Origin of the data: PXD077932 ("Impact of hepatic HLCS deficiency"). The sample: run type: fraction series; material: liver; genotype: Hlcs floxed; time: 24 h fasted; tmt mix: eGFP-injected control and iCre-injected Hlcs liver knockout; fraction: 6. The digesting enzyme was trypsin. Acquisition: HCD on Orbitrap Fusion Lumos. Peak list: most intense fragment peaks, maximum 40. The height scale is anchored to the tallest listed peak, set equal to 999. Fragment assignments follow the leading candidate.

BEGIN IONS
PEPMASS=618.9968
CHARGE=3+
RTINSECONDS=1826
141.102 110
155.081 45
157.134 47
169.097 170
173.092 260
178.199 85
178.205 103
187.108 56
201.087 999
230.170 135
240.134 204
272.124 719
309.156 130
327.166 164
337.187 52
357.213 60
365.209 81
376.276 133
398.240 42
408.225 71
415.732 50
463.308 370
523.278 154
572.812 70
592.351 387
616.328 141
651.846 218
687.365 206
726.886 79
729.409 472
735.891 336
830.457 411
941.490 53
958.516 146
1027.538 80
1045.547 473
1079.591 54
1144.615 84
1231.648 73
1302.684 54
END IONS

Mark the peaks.
y1 +K[TMT6plex] at 376.276; y2 +S at 463.308; y3 +E at 592.351; y4 +H at 729.409; y4++ at 365.209; y5 +T at 830.457; y5++ at 415.732; y6 +Q at 958.516; y7 +S at 1045.547; y7++ at 523.278; y8 +V at 1144.615; y8++ at 572.812; y9 +S at 1231.648; y9++ at 616.328; y10 +A at 1302.684; y10++ at 651.846; y11++ +A at 687.365; y12++ +P at 735.891; b2 +AE at 201.087; b3 +A at 272.124; y6-NH3 at 941.490; y7-H2O at 1027.538; y12-H2O++ at 726.886; a2 at 173.092; int PA-CO at 141.102; int PA at 169.097; int SV at 187.108; int PAA at 240.134; int PAAS at 327.166; whole tag at 230.170

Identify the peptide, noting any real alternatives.
AEALPAASVSQTHESK[TMT6plex] (confidence 99%)

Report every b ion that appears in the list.
b2 and b3.

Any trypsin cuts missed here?
None present.

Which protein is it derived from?
WASH complex subunit 2 (Washc2, Q6PGL7), residues 489 to 504.

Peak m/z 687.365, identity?
The peak at m/z 687.365 is assigned to y11++, which represents the last 11 residues (AASVSQTHESK), charge 2+.